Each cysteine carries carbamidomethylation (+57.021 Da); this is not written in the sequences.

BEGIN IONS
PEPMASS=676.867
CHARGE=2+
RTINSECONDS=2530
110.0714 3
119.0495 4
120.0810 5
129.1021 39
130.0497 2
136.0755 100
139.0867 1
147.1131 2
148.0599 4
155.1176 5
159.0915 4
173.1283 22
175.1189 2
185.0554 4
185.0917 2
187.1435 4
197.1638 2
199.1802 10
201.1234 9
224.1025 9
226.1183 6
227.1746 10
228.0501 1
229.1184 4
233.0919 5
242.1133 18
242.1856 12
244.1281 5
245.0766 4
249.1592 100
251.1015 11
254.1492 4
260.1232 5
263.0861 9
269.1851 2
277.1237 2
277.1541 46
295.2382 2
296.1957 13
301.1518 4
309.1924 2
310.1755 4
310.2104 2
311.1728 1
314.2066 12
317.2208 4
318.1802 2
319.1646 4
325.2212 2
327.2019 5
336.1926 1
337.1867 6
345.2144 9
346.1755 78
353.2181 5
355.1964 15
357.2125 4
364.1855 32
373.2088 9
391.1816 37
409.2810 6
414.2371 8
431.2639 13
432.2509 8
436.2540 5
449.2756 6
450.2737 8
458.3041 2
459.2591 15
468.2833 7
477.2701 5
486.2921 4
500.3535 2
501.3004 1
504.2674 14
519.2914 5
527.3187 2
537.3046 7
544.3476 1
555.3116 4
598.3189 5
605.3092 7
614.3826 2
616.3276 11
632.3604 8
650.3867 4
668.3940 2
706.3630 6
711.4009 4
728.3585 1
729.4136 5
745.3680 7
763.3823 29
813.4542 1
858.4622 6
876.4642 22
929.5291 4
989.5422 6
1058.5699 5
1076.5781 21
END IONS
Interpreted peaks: 148.0599 -> y1; 263.0861 -> y2; 391.1816 -> y3; 504.2674 -> y4; 605.3092 -> y5; 706.3630 -> y6; 763.3823 -> y7; 876.4642 -> y8; 989.5422 -> y9; 1076.5781 -> y10; 277.1541 -> b2; 364.1855 -> b3; 477.2701 -> b4; 130.0497 -> y1-H2O; 245.0766 -> y2-H2O; 745.3680 -> y7-H2O; 858.4622 -> y8-H2O; 1058.5699 -> y10-H2O; 346.1755 -> b3-H2O; 459.2591 -> b4-H2O; 249.1592 -> a2; 336.1926 -> a3; 449.2756 -> a4; 173.1283 -> int(SI-CO); 199.1802 -> int(IL-CO); 201.1234 -> int(SI); 227.1746 -> int(IL); 233.0919 -> int(YS-H2O); 242.1133 -> int(GTT-H2O); 242.1856 -> int(LK); 244.1281 -> int(KD); 251.1015 -> int(YS); 260.1232 -> int(GTT); 296.1957 -> int(SIL-H2O); 314.2066 -> int(SIL); 357.2125 -> int(LKD); 373.2088 -> int(LGTT); 136.0755 -> Y immonium
Ranked matches: {"LYSILGTTLKDE": "confident, 99%"}
Bonds covered: 10 of 11
Species: Homo sapiens
Residues the ladder does not order: L1-Y2

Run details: Organism(s): Homo sapiens. The peptide ions were fragmented by HCD.